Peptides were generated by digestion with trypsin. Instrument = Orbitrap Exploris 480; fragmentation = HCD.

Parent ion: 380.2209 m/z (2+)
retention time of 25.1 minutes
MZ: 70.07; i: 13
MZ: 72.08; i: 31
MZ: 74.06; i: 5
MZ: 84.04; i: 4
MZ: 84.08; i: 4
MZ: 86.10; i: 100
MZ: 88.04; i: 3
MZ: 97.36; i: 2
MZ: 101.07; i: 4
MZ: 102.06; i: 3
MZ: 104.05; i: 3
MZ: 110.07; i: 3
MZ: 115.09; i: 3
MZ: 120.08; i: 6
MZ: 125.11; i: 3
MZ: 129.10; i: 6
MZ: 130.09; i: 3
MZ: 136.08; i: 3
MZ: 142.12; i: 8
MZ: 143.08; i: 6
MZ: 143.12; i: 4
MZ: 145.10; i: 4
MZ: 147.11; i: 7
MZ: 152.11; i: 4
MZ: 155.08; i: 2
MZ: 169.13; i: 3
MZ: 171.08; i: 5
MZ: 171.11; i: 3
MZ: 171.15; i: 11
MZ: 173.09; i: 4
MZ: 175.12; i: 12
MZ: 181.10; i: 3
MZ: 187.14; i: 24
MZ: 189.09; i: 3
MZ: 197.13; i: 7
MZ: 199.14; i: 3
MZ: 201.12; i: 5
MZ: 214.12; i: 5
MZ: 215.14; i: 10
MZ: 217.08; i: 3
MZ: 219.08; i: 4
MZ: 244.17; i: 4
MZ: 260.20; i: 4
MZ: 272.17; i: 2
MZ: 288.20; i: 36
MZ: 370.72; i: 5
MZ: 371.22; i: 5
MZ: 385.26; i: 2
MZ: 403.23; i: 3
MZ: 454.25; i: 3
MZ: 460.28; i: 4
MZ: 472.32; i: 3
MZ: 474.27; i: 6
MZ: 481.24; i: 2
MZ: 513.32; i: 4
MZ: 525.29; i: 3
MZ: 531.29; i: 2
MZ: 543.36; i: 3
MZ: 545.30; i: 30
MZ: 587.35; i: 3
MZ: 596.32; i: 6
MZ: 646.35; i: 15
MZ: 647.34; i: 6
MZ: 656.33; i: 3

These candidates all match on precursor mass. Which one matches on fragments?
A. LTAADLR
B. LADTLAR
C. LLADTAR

Option A. Tally of matched b and y ions: 7 for A, 2 for B and 2 for C.

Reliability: near certain, 99%
Annotation:
m/z 74.06: imm(T)
m/z 86.10: imm(L/I)
m/z 88.04: imm(D)
m/z 115.09: internal AA-CO
m/z 143.08: internal AA
m/z 145.10: internal TA-CO
m/z 155.08: internal TA-H2O
m/z 173.09: internal TA
m/z 175.12: y_1
m/z 187.14: a_2
m/z 197.13: b_2-H2O
m/z 215.14: b_2
m/z 288.20: y_2
m/z 403.23: y_3
m/z 474.27: y_4
m/z 545.30: y_5
m/z 646.35: y_6